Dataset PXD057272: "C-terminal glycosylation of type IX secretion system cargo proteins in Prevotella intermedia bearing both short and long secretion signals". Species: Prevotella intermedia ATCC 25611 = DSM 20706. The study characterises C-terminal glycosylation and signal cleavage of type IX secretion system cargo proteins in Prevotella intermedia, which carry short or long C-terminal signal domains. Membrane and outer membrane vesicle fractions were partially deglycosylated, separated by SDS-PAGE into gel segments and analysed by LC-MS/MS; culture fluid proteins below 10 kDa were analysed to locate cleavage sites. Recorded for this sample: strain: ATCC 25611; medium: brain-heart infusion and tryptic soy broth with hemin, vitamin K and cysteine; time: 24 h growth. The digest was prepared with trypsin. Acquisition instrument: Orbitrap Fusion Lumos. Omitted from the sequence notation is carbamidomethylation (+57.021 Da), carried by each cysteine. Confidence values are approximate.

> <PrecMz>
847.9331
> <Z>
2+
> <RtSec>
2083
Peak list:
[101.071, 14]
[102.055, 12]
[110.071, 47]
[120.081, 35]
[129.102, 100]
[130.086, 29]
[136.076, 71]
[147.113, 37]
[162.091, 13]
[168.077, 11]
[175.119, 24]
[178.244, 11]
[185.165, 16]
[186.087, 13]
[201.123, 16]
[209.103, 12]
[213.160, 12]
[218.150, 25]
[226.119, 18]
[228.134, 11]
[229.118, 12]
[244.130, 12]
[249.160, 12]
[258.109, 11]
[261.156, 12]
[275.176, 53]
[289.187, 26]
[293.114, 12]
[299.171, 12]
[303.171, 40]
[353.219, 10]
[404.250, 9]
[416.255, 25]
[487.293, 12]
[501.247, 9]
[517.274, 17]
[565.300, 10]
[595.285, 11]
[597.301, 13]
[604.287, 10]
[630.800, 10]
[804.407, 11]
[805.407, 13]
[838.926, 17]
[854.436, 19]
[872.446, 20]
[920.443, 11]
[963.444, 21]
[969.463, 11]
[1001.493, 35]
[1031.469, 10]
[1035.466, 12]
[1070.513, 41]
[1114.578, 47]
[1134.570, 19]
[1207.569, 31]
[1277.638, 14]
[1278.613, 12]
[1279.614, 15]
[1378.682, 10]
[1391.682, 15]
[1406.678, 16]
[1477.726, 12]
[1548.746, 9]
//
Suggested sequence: RLTSLGEDELYEAAK
Certainty: 0.99
Mods: none | Elemental formula: C73H119N19O27 | Mass error: -0.4 ppm | Matched intensity: 43% | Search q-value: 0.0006 | Protein match: Pyridoxal 5'-phosphate synthase subunit PdxS (pdxS, A0A0S3UJQ7) | Residues: 172-186 | Residues whose order the peaks leave open: R1-D8
Marked peaks: 147.113 y(1); 218.150 y(2); 289.187 y(3); 872.446 b(8); 1001.493 b(9); 501.247 b(9)²⁺; 1114.578 b(10); 1277.638 b(11); 1406.678 b(12); 1477.726 b(13); 1548.746 b(14); 129.102 y(1)-H2O; 130.086 y(1)-NH3; 201.123 y(2)-NH3; 805.407 y(7)-H2O; 920.443 y(8)-H2O; 854.436 b(8)-H2O; 1378.682 a(12); 838.926 prec-H2O²⁺; 102.055 imm. E; 136.076 imm. Y